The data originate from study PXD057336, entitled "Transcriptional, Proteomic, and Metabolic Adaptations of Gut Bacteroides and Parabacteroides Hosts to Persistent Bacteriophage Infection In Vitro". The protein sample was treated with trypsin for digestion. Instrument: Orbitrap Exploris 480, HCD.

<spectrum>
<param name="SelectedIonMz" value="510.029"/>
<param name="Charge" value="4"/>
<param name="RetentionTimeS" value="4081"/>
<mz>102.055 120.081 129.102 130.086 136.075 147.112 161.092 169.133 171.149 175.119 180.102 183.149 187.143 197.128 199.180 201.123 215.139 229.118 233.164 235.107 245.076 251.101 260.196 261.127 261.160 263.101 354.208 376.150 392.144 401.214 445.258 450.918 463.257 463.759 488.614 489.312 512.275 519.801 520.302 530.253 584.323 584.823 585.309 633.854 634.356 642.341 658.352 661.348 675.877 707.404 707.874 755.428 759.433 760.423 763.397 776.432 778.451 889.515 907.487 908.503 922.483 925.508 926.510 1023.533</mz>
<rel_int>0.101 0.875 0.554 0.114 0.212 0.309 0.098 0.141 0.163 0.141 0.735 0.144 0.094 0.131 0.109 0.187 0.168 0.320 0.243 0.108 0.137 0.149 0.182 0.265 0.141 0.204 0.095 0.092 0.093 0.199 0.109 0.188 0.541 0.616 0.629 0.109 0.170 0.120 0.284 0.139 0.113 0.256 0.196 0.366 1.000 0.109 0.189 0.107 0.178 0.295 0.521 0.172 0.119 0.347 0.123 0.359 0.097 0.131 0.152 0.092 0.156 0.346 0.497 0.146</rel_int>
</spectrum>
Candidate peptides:
#1 TSVKEPLLFDEAPFTSKK (very likely)
Mods: none
Calculated mass: 2036.0830 Da
Cleavages seen: 6 of 17
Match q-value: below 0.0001
Interpreted peaks: 147.112 [y1]; 707.404 [y6]; 354.208 [y6 2+]; 778.451 [y7]; 907.487 [y8]; 642.341 [b6]; 755.428 [b7]; 129.102 [y1-H2O]; 130.086 [y1-NH3]; 760.423 [y7-H2O]; 161.092 [a2]; 102.055 [imm E]; 120.081 [imm F]
Probable second peptide in the scan: IM[+15.9949]VELPGIKEPER (3+), giving 175.119 [y1]; 261.127 [b2]; 401.214 [y3]; 530.253 [y4]; 658.352 [y5]; 925.508 [y8]